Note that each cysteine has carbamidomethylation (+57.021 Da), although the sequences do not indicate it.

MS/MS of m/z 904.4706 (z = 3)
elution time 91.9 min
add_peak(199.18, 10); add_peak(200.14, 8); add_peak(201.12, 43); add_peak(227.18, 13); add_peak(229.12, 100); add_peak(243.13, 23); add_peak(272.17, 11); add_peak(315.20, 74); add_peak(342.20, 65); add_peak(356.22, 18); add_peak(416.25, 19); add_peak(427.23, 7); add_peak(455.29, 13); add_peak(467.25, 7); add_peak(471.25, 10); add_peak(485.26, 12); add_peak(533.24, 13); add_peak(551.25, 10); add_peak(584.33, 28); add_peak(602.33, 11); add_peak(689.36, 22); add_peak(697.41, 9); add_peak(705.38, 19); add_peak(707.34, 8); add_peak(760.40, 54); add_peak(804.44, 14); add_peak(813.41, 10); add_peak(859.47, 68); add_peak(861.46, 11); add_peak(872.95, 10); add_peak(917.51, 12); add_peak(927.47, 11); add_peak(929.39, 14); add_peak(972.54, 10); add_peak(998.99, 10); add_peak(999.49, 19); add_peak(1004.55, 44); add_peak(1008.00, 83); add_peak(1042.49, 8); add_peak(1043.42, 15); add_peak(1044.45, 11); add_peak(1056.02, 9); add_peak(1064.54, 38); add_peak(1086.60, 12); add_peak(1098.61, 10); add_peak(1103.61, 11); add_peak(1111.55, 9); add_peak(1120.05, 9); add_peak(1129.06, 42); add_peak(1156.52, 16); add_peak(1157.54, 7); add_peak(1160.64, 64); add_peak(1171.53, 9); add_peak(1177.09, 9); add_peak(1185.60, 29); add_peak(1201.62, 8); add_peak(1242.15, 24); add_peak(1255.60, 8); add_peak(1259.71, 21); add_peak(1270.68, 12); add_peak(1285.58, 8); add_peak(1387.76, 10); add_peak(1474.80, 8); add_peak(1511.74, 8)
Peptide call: VELLELPTRDETNDNIVASWTPAK
Confidence: 50%
Next best: VELIELPTRDETNDNIVASWTPAK [50%]
Measured neutral mass: 2710.390 Da
Peak identities (first sequence): 199.18 LL-CO internal | 200.14 y2-H2O+ | 201.12 a2+ | 227.18 LL internal | 229.12 b2+ | 243.13 EL internal | 315.20 y3+ | 342.20 b3+ | 356.22 ELL internal | 416.25 y4+ | 455.29 b4+ | 485.26 ELLE internal | 584.33 b5+ | 602.33 y5+ | 689.36 y6+ | 697.41 b6+ | 760.40 y7+ | 859.47 y8+ | 972.54 y9+ | 998.99 y18-H2O++ | 999.49 y18-NH3++ | 1008.00 y18++ | 1056.02 y19-NH3++ | 1064.54 y19++ | 1086.60 y10+ | 1120.05 y20-H2O++ | 1129.06 y20++ | 1177.09 y21-NH3++ | 1185.60 y21++ | 1201.62 y11+ | 1242.15 y22++

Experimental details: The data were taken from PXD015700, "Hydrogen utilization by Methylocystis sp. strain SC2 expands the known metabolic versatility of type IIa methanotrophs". Source organism: Methylocystis hydrogenophila. Sample conditions: strain: SC2; material: cells. The proteins underwent trypsin digestion. What were the spectra measured on? Q Exactive.